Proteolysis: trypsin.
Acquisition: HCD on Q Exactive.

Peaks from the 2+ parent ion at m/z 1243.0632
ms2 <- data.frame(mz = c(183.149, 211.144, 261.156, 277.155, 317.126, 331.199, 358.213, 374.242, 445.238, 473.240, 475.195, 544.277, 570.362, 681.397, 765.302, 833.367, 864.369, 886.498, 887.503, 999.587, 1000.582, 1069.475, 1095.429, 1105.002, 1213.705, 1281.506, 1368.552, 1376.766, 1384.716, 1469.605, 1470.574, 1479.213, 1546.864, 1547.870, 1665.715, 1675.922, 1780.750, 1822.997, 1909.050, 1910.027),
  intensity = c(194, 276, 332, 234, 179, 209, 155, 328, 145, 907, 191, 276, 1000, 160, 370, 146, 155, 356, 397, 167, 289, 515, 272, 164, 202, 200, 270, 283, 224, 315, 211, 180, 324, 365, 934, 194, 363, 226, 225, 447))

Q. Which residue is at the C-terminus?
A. The residue is lysine (K).

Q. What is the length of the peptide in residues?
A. The peptide is 21 residues long.

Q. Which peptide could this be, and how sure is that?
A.
1. YLAPLFDPVTSWC[Carbamidomethyl]AVC[Carbamidomethyl]C[Carbamidomethyl]NPSK	90%

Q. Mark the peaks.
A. 277.155 is b2, 331.199 is y3, 358.213 is int PLF, 445.238 is b4, 473.240 is int PLFD, 765.302 is y6, 833.367 is y14^2, 864.369 is y7, 1069.475 is y18^2, 1095.429 is y9, 1105.002 is y19^2, 1281.506 is y10, 1368.552 is y11, 1469.605 is y12, 1665.715 is y14, 1780.750 is y15